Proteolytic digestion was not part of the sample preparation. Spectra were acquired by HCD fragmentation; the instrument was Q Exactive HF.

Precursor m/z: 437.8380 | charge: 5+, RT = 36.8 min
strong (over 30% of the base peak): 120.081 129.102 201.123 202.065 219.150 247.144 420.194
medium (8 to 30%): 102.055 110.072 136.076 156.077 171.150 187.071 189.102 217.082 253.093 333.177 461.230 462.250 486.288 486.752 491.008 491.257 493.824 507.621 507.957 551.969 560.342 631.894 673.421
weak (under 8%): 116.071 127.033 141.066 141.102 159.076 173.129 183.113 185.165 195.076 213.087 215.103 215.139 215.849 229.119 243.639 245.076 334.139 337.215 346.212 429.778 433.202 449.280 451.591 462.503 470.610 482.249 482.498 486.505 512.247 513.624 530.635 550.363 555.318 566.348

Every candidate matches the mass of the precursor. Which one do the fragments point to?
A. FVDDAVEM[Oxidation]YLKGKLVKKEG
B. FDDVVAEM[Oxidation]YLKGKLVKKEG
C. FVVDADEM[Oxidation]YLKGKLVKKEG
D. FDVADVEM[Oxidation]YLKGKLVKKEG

C

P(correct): 0.99
Peak assignments: E immonium (102.055), F immonium (120.081), Y immonium (136.076), y2-H2O (187.071), a2 (219.150), b2 (247.144), y3 (333.177), y6^2+ (337.215), b3 (346.212), y8^2+ (429.778), y12^3+ (470.610), y9^2+ (493.824), y13^3+ (513.624), y10^2+ (550.363), y14^3+ (551.969), y5 (560.342), y11^2+ (631.894), y6 (673.421)